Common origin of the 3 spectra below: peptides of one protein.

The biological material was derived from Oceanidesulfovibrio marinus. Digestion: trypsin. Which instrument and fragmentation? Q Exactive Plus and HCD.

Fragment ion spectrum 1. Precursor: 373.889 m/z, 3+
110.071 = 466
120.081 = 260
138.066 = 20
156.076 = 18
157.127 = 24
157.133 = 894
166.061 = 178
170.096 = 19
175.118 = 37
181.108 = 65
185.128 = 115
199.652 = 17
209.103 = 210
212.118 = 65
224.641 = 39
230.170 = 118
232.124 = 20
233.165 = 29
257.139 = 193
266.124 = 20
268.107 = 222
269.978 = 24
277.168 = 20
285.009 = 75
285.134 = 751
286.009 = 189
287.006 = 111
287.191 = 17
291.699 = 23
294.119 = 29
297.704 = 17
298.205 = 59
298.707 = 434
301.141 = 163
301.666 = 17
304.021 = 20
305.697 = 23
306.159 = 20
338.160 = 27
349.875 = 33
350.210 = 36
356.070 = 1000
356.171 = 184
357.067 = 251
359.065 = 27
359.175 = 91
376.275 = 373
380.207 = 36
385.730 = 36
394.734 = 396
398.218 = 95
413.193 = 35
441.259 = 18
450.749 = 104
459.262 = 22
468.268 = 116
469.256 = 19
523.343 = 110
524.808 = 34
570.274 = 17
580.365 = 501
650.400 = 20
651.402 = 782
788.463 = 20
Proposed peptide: ALFHAGFK[TMT6plex]
Conf.: 0.99
Could also be: none
Fragment ions: 110.071: immonium H; 120.081: immonium F; 157.133: a2; 181.108: int(HA-CO); 185.128: b2; 209.103: int(HA); 230.170: cleaved tag; 257.139: int(FH-CO); 266.124: int(HAG); 285.134: int(FH); 350.210: y7^3; 356.171: int(FHA); 376.275: y1; 394.734: y5^2; 398.218: int(LFH); 413.193: int(FHAG); 441.259: a4; 468.268: y6^2; 469.256: b4; 523.343: y2; 524.808: y7^2; 580.365: y3; 651.402: y4; 788.463: y5

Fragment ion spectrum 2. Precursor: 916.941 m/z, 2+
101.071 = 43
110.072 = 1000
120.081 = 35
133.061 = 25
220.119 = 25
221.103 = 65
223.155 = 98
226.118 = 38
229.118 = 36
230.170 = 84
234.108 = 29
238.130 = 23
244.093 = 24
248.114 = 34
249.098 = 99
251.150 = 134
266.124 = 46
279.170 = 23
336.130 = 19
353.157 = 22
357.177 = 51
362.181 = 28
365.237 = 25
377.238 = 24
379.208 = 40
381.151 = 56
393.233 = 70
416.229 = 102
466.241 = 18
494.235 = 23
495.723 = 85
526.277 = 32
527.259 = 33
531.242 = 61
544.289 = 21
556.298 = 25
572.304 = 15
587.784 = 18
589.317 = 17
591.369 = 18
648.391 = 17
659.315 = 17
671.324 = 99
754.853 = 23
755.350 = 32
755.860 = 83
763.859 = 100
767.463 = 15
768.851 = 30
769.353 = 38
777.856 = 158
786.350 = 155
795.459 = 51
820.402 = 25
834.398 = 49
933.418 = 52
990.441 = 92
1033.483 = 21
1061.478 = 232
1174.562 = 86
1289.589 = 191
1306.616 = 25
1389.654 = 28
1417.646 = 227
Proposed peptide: [TMT6plex]-YYDDFGAIDQHIF
Conf.: 0.99
Could also be: none
Fragment ions: 101.071: immonium Q; 110.072: immonium H; 120.081: immonium F; 223.155: int(HI-CO); 229.118: int(ID); 230.170: cleaved tag; 238.130: int(QH-CO); 244.093: int(DQ); 251.150: int(HI); 266.124: int(QH); 279.170: y2; 357.177: int(IDQ); 365.237: a1; 379.208: int(QHI); 381.151: int(DQH); 393.233: b1; 416.229: y3; 494.235: int(IDQH); 526.277: y4-H2O; 527.259: y4-NH3; 544.289: y4; 556.298: b2; 659.315: y5; 671.324: b3; 768.851: b11-H2O^2; 769.353: b11-H2O^2 isotope; 777.856: b11^2; 786.350: b4; 834.398: b12^2; 933.418: b5; 990.441: b6; 1033.483: a7; 1061.478: b7; 1174.562: b8; 1289.589: b9; 1389.654: a10; 1417.646: b10

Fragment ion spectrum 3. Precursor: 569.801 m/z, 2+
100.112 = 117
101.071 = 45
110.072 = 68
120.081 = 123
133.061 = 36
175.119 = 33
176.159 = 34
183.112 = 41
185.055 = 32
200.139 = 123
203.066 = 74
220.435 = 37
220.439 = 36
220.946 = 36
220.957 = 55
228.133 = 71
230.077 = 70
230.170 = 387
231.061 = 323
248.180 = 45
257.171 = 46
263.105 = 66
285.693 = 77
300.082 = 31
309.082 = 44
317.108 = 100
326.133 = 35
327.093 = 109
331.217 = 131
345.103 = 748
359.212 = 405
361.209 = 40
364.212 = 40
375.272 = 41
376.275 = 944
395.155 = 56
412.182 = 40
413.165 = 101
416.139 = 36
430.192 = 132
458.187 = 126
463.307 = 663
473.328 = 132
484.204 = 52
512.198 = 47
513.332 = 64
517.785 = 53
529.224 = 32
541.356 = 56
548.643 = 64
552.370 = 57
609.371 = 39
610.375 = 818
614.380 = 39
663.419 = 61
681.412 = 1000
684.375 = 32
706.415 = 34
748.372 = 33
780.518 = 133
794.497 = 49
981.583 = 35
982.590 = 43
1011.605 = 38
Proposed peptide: DDNIAFSK[TMT6plex]
Conf.: 0.99
Could also be: none
Fragment ions: 120.081: immonium F; 200.139: int(NI-CO); 203.066: a2; 228.133: int(NI); 230.077: int(DN); 230.170: cleaved tag; 231.061: b2; 317.108: a3; 327.093: b3-H2O; 345.103: b3; 376.275: y1; 430.192: a4; 458.187: b4; 463.307: y2; 512.198: b5-NH3; 529.224: b5; 610.375: y3; 681.412: y4; 794.497: y5

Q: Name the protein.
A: Uncharacterized protein (E8L03_10545, A0ABX6NGD6).

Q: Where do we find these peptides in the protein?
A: DDNIAFSK (87-94), ALFHAGFK (127-134), YYDDFGAIDQHIF (276-288).

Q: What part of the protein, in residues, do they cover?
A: 7%, that is 29 of 387 residues.